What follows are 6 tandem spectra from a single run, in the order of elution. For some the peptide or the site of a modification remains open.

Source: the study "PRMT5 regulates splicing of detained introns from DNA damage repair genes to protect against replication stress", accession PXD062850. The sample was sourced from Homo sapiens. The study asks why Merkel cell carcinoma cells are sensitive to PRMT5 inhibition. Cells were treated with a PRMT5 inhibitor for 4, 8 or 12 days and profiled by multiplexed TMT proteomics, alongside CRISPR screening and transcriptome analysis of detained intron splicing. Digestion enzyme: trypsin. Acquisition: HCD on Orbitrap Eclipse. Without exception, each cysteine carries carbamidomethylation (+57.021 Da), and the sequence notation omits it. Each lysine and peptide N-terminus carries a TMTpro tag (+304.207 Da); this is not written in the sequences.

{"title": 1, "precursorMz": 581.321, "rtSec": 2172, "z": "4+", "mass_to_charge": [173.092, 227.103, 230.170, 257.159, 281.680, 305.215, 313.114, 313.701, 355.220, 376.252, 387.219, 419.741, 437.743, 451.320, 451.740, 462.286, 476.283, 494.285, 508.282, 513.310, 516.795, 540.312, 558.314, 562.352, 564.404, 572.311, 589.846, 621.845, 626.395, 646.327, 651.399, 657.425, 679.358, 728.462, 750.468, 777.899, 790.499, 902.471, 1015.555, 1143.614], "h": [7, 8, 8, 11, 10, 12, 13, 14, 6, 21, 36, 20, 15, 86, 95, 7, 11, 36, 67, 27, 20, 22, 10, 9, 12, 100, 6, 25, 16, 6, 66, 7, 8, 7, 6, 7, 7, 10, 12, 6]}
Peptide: AHLM[Oxidation]EIQVN[Deamidated]GGTVAEK
How sure: 98%
Protein: Large ribosomal subunit protein uL3 (RPL3, P39023); Position in protein: 178-193
Peak identities: b2^2 at 257.159; y2-18^2 at 281.680; tag ion at 305.215; b3^2 at 313.701; b1 at 376.252; b4^2 at 387.219; y1 at 451.320; b5^2 at 451.740; b6^2 at 508.282; b2 at 513.310; y2-18 at 562.352; b7^2 at 572.311; b8^2 at 621.845; b3 at 626.395; y3 at 651.399; b9^2 at 679.358; y4 at 750.468; b12-18^2 at 777.899; b5 at 902.471; b6 at 1015.555; b7 at 1143.614

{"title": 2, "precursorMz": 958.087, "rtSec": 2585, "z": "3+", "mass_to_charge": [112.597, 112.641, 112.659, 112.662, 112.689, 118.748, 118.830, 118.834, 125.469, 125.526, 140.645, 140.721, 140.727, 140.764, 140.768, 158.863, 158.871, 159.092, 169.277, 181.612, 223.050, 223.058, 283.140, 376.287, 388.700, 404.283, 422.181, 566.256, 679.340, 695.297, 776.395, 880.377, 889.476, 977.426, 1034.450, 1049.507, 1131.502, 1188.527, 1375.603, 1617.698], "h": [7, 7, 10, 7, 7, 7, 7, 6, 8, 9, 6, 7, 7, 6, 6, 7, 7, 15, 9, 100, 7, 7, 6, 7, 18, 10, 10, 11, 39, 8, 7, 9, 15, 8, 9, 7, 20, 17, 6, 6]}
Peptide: VCDPLCSSGGCWGPGPGQCLSCR as its M+1 isotope
How sure: 99%
Protein: Receptor tyrosine-protein kinase erbB-3 (ERBB3, P21860); Position in protein: 499-521
Peak identities: imm W at 159.092; internal-PGQ at 283.140; a1 at 376.287; b1 at 404.283; y3 at 422.181; y10^2 at 566.256; b3 at 679.340; y5 at 695.297; b4 at 776.395; y7 at 880.377; b5 at 889.476; y8 at 977.426; y9 at 1034.450; b6 at 1049.507; y10 at 1131.502; y11 at 1188.527

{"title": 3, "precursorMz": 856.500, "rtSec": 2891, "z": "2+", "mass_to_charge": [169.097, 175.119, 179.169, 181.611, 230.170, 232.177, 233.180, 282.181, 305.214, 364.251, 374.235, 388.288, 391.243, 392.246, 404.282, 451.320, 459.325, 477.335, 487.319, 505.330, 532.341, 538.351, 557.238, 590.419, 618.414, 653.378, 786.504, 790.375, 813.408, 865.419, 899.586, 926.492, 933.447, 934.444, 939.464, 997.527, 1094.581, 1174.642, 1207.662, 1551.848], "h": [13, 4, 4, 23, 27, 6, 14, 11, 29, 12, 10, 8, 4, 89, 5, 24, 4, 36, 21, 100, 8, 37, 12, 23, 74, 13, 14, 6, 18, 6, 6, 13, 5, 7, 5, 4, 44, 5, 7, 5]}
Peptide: SLLPALCDSK
How sure: 99%
Protein: DNA repair nuclease/redox regulator APEX1 (APEX1, P27695); Position in protein: 290-299
Peak identities: internal-PA at 169.097; internal-LPA at 282.181; tag ion at 305.214; a1 at 364.251; b1 at 392.246; y1 at 451.320; a2 at 477.335; b2-18 at 487.319; b2 at 505.330; y2 at 538.351; internal-PALCD at 557.238; a3 at 590.419; b3 at 618.414; y3 at 653.378; b5 at 786.504; y4 at 813.408; b6 at 899.586; y5 at 926.492; y6 at 997.527; y7 at 1094.581; b8 at 1174.642; y8 at 1207.662

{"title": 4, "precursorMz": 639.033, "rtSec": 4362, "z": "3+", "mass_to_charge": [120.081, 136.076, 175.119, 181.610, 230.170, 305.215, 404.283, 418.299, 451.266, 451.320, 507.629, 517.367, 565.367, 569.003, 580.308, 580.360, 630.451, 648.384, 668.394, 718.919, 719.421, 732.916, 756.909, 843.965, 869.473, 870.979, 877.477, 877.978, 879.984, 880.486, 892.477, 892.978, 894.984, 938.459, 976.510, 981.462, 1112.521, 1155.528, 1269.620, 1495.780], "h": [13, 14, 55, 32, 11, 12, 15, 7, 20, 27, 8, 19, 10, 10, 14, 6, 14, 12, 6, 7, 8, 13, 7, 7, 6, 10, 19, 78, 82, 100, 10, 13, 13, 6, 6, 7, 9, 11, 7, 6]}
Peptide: VLLLSSPGLEELYR, carrying a sodium ion in place of a proton (+21.982 Da) at an undetermined site
How sure: 40%
Close rivals: anything else, probability 60%
Peak identities: imm Y at 136.076; y1 at 175.119; tag ion at 305.215; b1 at 404.283; y3 at 451.266; b2 at 517.367; y4 at 580.308; b3 at 630.451; y8-17 at 981.462; y10-17 at 1155.528

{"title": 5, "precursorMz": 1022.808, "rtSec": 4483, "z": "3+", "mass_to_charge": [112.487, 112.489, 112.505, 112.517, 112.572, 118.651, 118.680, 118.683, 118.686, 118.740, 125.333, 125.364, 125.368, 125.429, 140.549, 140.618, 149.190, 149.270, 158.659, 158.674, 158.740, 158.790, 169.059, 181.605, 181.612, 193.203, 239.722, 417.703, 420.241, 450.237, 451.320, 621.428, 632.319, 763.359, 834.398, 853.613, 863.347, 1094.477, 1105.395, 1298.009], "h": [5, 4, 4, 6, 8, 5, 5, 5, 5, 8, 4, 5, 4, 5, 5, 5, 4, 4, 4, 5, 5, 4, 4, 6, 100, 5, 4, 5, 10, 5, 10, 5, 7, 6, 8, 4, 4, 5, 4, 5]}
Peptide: DPDMAMEICATDAVDDMEEGLK as its M+2 isotope
How sure: 85%
Close rivals: anything else, probability 15%
Protein: Pre-rRNA-processing protein TSR1 homolog (TSR1, Q2NL82); Position in protein: 321-342
Peak identities: b1 at 420.241; y1 at 451.320; y3 at 621.428; b3 at 632.319; b4 at 763.359; b5 at 834.398; b7 at 1094.477

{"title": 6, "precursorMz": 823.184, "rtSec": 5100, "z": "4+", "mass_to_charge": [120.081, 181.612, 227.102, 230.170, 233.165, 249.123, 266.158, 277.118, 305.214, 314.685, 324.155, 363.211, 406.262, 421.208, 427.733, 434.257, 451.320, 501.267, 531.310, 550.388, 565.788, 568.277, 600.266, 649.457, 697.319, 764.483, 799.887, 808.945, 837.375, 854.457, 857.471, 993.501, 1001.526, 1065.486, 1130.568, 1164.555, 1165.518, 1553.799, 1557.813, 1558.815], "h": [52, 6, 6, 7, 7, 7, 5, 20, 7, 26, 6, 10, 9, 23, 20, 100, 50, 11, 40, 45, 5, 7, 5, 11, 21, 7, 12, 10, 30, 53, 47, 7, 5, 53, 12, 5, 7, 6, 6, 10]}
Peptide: EPPPEFEFIADPPSISAFDLDVVK and a sodium ion in place of a proton (+21.982 Da), position not fixed by the fragments
How sure: 40%
Close rivals: anything else, probability 60%
Peak identities: imm F at 120.081; internal-PE at 227.102; internal-EF-28 at 249.123; internal-EF at 277.118; tag ion at 305.214; internal-PPE at 324.155; a1 at 406.262; internal-PPPE at 421.208; b1 at 434.257; y1 at 451.320; b2 at 531.310; y2 at 550.388; internal-PPPEF at 568.277; internal-PPEFE at 600.266; y3 at 649.457; internal-PPPEFE at 697.319; y4 at 764.483; y12^2 at 808.945; b5 at 854.457; y13^2 at 857.471; b6 at 1001.526; b7 at 1130.568